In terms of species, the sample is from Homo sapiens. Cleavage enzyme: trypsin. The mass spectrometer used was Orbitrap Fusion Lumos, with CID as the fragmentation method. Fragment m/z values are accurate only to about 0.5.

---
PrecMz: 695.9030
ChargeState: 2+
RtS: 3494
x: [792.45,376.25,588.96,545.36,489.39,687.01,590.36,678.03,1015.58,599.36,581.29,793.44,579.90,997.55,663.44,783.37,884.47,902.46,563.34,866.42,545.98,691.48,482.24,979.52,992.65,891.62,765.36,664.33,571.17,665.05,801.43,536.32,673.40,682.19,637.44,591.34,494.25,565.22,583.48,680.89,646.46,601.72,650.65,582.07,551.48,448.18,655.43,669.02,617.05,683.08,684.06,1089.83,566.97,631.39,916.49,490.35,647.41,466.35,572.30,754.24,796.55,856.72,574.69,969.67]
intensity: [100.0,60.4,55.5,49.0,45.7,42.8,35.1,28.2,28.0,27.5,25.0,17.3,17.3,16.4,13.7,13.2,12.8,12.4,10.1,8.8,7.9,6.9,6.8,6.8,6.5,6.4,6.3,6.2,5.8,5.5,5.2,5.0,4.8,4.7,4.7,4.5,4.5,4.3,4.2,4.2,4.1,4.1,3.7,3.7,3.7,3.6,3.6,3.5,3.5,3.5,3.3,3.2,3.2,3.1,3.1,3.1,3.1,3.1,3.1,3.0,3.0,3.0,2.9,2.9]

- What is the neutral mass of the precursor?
  Applying (m/z − 1.00728) × 2 yields 1389.791 Da.

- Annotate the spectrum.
  m/z 376.25: y1 +K[TMT6plex]
m/z 489.39: y2 +L
m/z 590.36: y3 +T
m/z 691.48: y4 +T
m/z 792.45: y5 +T
m/z 891.62: y6 +V
m/z 992.65: y7 +T
m/z 545.36: y8²⁺ +P
m/z 588.96: y9²⁺ +S
m/z 599.36: b6
m/z 801.43: b8 +TT
m/z 902.46: b9 +T
m/z 1015.58: b10 +L
m/z 579.90: y9-H2O²⁺
m/z 482.24: b5-H2O
m/z 581.29: b6-H2O
m/z 783.37: b8-H2O
m/z 884.47: b9-H2O
m/z 997.55: b10-H2O
m/z 687.01: precursor-H2O²⁺
m/z 490.35: y2+i
m/z 591.34: y3+i
m/z 793.44: y5+i

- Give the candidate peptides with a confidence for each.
  VDSPTVTTTLK[TMT6plex]
How sure: almost certain, 99%
Not ruled out: none found

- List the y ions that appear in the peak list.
  y1, y2, y3, y4, y5, y6, y7, y8 and y9.

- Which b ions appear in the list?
  b6, b8, b9 and b10.

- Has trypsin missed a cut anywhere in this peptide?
  Zero.